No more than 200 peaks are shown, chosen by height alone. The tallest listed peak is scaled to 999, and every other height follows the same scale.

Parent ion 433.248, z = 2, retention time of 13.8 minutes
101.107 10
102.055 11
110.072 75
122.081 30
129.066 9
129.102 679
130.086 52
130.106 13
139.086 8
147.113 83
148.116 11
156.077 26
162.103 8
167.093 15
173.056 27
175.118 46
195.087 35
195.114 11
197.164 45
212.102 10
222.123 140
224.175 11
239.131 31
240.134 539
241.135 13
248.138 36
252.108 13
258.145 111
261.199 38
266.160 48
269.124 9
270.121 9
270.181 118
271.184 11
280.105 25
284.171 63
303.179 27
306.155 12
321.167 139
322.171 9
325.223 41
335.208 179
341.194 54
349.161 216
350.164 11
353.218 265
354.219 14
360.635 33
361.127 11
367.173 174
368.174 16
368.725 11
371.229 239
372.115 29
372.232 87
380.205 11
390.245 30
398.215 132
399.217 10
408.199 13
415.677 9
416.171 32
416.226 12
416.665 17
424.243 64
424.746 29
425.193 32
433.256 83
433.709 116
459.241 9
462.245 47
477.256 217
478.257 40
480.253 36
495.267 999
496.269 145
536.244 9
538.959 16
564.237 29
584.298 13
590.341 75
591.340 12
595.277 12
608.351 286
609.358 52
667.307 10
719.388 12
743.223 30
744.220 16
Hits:
1. EKLPGGHK: very high
Molecular formula: C38H64N12O11; Theoretical neutral mass: 864.4818 Da; Explained intensity: 67%; Bond coverage: 7 of 7; From protein: Dehydrin (SHCRBa_051_E13_R_30, A0A059Q184); Position in protein: 89-96
Ion assignments:
- 147.113: y1
- 284.171: y2
- 341.194: y3
- 398.215: y4
- 495.267: y5
- 248.138: y5++
- 608.351: y6
- 368.725: y7++
- 258.145: b2
- 371.229: b3
- 719.388: b7
- 129.102: y1-H2O
- 130.086: y1-NH3
- 266.160: y2-H2O
- 380.205: y4-H2O
- 240.134: b2-H2O
- 353.218: b3-H2O
- 102.055: a1
- 424.243: prec-H2O++
- 167.093: GH-CO internal
- 195.087: GH internal
- 212.102: PGG internal
- 252.108: GGH internal
- 349.161: PGGH internal
- 101.107: K immonium
- 110.072: H immonium
- 130.106: y1-H2O M+1
- 148.116: y1 M+1
- 241.135: b2-H2O M+1
- 350.164: PGGH internal M+1
- 354.219: b3-H2O M+1
- 372.232: b3 M+1
- 399.217: y4 M+1
- 424.746: prec-H2O++ M+1
- 496.269: y5 M+1
- 609.358: y6 M+1

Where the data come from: Enzyme: trypsin. MS/MS acquired on Q Exactive.